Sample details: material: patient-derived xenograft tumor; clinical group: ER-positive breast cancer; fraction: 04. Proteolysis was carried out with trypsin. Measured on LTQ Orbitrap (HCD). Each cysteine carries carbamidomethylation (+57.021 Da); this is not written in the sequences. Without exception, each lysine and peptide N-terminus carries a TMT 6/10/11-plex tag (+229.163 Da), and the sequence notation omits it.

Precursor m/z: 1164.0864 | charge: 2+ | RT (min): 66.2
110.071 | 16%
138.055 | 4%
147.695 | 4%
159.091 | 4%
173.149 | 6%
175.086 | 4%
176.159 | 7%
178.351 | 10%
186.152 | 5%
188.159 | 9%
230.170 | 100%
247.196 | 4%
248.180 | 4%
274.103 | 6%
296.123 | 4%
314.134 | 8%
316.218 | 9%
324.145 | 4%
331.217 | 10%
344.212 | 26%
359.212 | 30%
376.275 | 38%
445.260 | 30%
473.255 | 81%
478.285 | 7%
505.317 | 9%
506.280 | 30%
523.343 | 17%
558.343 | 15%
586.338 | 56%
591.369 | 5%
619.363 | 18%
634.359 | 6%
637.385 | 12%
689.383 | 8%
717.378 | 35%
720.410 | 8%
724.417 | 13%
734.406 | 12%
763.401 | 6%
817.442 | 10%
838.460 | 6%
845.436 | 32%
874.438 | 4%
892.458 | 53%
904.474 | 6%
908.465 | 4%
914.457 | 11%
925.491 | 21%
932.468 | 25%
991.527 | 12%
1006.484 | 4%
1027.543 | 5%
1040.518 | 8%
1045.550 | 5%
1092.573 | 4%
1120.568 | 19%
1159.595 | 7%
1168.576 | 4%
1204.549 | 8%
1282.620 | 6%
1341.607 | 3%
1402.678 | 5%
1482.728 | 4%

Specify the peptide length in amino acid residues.
Length: 16 residues.

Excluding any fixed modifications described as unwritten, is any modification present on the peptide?
Negative.

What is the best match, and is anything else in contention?
- NELMQSLNQDSNSNFK [99%]

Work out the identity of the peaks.
230.170 intact tag
473.255 b2
586.338 b3
376.275 y1
717.378 b4
845.436 b5
445.260 a2
344.212 b1
932.468 b6
925.491 y6
523.343 y2
558.343 a3
724.417 y4
637.385 y3
914.457 b6-H2O
817.442 a5
316.218 a1
689.383 a4
1040.518 y7
1159.595 b8
904.474 a6
1282.620 y9
838.460 y5
1402.678 b10
1027.543 b7-H2O
1045.550 b7
1482.728 y11
1168.576 y8
908.465 y6-NH3

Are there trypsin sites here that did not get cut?
Missed sites: 0.